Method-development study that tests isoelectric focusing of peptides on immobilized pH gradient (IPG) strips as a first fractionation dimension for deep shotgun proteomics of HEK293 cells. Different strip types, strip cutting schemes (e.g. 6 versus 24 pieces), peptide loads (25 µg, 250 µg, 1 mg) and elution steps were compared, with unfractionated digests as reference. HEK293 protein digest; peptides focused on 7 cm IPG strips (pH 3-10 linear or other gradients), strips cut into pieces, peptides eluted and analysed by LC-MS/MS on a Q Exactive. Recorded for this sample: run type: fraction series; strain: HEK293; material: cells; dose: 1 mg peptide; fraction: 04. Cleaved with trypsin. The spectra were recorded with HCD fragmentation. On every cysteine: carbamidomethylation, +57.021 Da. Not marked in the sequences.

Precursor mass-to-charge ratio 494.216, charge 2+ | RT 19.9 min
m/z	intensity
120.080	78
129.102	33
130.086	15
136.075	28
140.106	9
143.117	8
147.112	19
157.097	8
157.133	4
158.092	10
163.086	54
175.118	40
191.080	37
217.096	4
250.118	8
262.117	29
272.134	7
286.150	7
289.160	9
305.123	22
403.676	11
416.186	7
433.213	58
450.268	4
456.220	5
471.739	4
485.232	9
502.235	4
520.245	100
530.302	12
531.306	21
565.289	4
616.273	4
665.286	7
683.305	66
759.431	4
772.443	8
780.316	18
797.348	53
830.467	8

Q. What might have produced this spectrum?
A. {"(+43.01)-FNYSGSGGR": 0.99}

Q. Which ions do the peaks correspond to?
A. 175.12 [y(1)]; 289.16 [y(3)]; 433.21 [y(5)]; 520.25 [y(6)]; 683.31 [y(7)]; 797.35 [y(8)]; 191.08 [b(1)]; 305.12 [b(2)]; 158.09 [y(1)-NH3]; 272.13 [y(3)-NH3]; 416.19 [y(5)-NH3]; 502.24 [y(6)-H2O]; 780.32 [y(8)-NH3]; 163.09 [a(1)]; 120.08 [imm F]; 136.08 [imm Y]

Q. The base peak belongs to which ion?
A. Peak m/z 520.245 -> y(6): the last 6 residues (SGSGGR), charge 1+.

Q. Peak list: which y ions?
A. y1, y3, y5, y6, y7 and y8.